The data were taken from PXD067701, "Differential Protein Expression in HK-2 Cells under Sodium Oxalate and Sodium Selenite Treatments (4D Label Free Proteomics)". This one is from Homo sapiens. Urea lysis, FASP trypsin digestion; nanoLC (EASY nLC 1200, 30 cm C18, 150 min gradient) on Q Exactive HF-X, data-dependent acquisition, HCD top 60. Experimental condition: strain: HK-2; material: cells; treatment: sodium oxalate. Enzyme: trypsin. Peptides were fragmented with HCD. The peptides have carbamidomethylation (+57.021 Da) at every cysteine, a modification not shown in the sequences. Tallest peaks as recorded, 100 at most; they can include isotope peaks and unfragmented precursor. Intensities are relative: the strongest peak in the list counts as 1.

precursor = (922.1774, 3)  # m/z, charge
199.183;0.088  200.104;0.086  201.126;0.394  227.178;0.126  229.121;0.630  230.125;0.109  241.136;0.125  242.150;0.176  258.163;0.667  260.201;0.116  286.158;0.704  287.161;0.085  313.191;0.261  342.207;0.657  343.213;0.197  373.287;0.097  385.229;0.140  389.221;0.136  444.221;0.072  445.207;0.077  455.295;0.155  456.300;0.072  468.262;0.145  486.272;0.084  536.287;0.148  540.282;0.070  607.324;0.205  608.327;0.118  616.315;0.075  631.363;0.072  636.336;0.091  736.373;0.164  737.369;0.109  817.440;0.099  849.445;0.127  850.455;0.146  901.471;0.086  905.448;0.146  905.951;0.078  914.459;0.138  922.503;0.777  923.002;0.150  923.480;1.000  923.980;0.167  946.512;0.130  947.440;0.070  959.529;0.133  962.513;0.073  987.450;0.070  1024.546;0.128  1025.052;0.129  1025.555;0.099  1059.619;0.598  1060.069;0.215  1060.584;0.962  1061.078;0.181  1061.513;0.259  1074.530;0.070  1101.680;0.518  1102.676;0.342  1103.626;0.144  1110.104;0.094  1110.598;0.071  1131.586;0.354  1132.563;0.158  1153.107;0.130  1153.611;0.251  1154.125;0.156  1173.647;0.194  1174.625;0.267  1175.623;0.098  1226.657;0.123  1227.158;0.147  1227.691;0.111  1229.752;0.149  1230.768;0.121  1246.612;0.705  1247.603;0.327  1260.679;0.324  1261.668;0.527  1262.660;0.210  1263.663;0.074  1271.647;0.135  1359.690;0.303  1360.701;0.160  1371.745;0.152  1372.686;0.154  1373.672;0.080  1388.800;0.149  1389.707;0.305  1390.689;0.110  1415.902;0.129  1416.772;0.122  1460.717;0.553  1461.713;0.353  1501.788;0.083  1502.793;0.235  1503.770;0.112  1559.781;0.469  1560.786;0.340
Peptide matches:
  IAQFSVAMADDSLWKPLNYQILLK: highly likely, 90%
Mods: none
Error: +15.7 ppm
Residues whose order the peaks leave open: I1-Q3, S5-V6, M8-W14, P16-I21, L23-K24
Peaks accounted for: y9 (1101.68), y9 isotope (1102.68), b3 (313.19), y20 2+ isotope (1153.61), y18 2+ (1060.07), y10 (1229.75), y21 2+ isotope (1227.16), y20 2+ (1153.11), y17 2+ isotope (1025.05), y17 2+ (1024.55), y21 2+ (1226.66), y2 (260.20), y17 2+ 2nd isotope (1025.56), y3 (373.29), b9-H2O (901.47)